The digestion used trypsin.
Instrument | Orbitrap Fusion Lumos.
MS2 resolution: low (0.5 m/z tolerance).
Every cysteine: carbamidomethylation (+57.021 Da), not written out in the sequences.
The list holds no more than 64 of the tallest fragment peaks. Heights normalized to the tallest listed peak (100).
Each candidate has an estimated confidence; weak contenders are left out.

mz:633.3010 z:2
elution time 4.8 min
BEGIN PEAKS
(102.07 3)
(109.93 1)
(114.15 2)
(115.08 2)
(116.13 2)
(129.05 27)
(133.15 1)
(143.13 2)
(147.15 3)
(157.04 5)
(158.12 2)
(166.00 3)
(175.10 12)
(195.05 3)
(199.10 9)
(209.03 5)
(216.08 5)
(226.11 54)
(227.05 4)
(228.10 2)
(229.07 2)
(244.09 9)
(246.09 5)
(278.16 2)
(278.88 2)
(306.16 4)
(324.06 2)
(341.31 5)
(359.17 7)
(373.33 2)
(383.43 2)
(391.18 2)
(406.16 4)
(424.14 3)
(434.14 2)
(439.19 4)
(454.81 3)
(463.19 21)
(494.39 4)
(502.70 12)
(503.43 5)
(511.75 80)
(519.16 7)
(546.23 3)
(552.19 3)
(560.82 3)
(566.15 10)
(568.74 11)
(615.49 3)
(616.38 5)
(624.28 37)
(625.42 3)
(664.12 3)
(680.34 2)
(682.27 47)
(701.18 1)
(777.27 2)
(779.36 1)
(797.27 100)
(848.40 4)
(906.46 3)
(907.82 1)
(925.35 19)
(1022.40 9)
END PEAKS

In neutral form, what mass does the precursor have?
The m/z less the proton mass (1.00728), all multiplied by 2, is 1264.587 Da.

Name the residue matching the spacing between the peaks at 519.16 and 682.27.
A difference of 163.11 is observed; it matches tyrosine (Y), residue mass 163.06.

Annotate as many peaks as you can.
y1 +R at 175.10, y2 +A at 246.09, y3 +I at 359.17, y4 +C at 519.16, y5 +Y at 682.27, y6 +D at 797.27, y7 +K at 925.35, y7(2+) at 463.19, y8 +P at 1022.40, y8(2+) at 511.75, y9(2+) +N at 568.74, b2 +EN at 244.09, y1-18 at 157.04, y2-17 at 229.07, y8-18(2+) at 502.70, b2-18 at 226.11, b3-17 at 324.06, b5-18 at 566.15, a1 at 102.07, a2 at 216.08, precursor-18(2+) at 624.28

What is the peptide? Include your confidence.
ENPKDYCIAR, 99%

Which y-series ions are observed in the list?
y1, y2, y3, y4, y5, y6, y7, y8 and y9.

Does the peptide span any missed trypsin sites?
1, on the C-terminal side of K4.

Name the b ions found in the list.
b2.

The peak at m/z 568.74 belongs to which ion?
m/z 568.74 is assigned as y9(2+), that is, the last 9 residues (NPKDYCIAR), charge 2+.